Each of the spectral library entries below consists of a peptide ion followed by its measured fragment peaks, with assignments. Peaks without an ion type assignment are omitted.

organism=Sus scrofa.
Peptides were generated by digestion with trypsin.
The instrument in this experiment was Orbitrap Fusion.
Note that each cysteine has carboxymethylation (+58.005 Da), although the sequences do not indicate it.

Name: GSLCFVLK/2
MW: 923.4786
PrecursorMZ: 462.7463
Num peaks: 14
117.066 15 a2
120.080 27 imm(F)
129.102 44 y1-H2O
130.086 33 y1-NH3
145.060 13 b2
147.113 35 y1
240.135 12 b3-H2O
260.197 32 y2
359.267 13 y3
390.717 9 y6(2+)
408.160 25 internal-CFV
506.336 22 y4
667.349 100 y5
780.430 32 y6
Confidence: very strong, 99%

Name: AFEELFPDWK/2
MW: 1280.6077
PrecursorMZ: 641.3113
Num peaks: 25
120.080 76 imm(F)
129.102 18 y1-H2O
130.086 7 y1-NH3
147.112 14 y1
159.091 7 imm(W)
191.118 88 a2
213.086 7 internal-PD
219.112 36 b2
249.123 9 internal-FE-CO
259.092 14 internal-EE
277.119 8 internal-FE
333.192 57 y2
348.157 14 b3
354.164 11 internal-EEL-H2O
372.176 8 internal-EEL
399.169 10 internal-PDW
406.161 13 internal-FEE
477.199 14 b4
545.273 100 y4
674.328 11 y5-H2O
692.340 56 y5
805.423 41 y6
934.469 38 y7
1045.487 8 y8-H2O
1063.508 52 y8
Confidence: very strong, 99%